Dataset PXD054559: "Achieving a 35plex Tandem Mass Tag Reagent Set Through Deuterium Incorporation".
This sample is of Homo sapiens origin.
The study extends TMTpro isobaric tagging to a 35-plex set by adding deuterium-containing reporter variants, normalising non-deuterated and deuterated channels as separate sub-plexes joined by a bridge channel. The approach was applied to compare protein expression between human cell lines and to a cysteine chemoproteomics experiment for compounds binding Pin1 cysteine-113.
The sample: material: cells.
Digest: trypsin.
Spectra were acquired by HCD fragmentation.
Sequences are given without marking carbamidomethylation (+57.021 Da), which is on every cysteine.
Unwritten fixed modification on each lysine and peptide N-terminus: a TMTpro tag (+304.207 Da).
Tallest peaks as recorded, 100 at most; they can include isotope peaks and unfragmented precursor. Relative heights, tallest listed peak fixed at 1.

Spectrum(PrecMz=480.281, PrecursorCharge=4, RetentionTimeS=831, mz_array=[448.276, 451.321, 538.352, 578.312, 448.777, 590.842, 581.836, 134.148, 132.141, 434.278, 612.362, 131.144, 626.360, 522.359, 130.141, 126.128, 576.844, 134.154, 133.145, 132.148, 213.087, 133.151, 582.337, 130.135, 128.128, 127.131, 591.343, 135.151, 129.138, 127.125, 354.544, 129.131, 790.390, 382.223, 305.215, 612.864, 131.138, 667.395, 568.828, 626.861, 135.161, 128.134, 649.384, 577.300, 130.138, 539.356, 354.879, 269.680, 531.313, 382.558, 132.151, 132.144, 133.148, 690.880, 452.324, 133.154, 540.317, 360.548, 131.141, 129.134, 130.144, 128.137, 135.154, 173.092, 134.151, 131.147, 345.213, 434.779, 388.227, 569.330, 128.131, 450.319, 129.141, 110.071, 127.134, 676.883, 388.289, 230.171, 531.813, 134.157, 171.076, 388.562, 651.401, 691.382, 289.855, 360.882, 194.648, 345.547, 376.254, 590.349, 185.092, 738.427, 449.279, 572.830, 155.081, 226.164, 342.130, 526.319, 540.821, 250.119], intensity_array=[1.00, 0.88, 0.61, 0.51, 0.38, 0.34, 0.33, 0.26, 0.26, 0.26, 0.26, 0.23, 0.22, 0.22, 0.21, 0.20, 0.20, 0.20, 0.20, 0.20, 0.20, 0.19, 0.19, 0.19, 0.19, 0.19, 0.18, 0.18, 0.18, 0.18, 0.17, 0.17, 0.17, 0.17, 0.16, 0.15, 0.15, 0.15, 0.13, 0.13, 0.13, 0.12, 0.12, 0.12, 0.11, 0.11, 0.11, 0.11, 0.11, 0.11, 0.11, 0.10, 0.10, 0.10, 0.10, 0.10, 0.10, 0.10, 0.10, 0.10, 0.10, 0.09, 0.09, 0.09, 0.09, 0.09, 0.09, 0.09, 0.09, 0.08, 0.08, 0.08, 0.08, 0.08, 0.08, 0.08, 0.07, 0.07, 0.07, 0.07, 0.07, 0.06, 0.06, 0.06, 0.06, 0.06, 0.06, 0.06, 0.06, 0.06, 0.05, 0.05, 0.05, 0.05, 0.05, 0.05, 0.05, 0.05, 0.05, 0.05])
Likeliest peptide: ISRPHPSTAESK (very strong)
Intensity explained: 73%
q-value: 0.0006
Species: Homo sapiens
Order not fixed by the main ion series: I1-H5, P6-S7
Marked peaks: 451.32 [y(1)] | 226.16 [y(1)++] | 538.35 [y(2)] | 269.68 [y(2)++] | 667.40 [y(3)] | 738.43 [y(4)] | 448.28 [b(5)++] | 540.32 [b(7)++] | 360.55 [b(7)+++] | 590.84 [b(8)++] | 626.36 [b(9)++] | 690.88 [b(10)++] | 649.38 [y(3)-H2O] | 531.31 [b(7)-H2O++] | 581.84 [b(8)-H2O++] | 155.08 [internal-TA-H2O] | 173.09 [internal-TA] | 185.09 [internal-PS] | 110.07 [imm(H)] | 305.22 [whole tag] | 126.13 [tag reporter] | 127.13 [tag reporter] | 127.13 [tag reporter] | 127.13 [tag reporter] | 128.13 [tag reporter] | 128.13 [tag reporter] | 128.13 [tag reporter] | 128.14 [tag reporter] | 129.13 [tag reporter] | 129.13 [tag reporter] | 129.14 [tag reporter] | 129.14 [tag reporter] | 130.14 [tag reporter] | 130.14 [tag reporter] | 130.14 [tag reporter] | 130.14 [tag reporter] | 131.14 [tag reporter] | 131.14 [tag reporter] | 131.14 [tag reporter] | 131.15 [tag reporter] | 132.14 [tag reporter] | 132.14 [tag reporter] | 132.15 [tag reporter] | 132.15 [tag reporter] | 133.15 [tag reporter] | 133.15 [tag reporter] | 133.15 [tag reporter] | 133.15 [tag reporter] | 134.15 [tag reporter] | 134.15 [tag reporter] | 134.15 [tag reporter] | 134.16 [tag reporter] | 135.15 [tag reporter] | 135.15 [tag reporter] | 135.16 [tag reporter] | 360.88 [b(7)+++ isotope] | 448.78 [b(5)++ isotope] | 449.28 [b(5)++ 2nd isotope] | 452.32 [y(1) isotope] | 531.81 [b(7)-H2O++ isotope] | 539.36 [y(2) isotope] | 540.82 [b(7)++ isotope] | 582.34 [b(8)-H2O++ isotope] | 591.34 [b(8)++ isotope] | 626.86 [b(9)++ isotope] | 691.38 [b(10)++ isotope]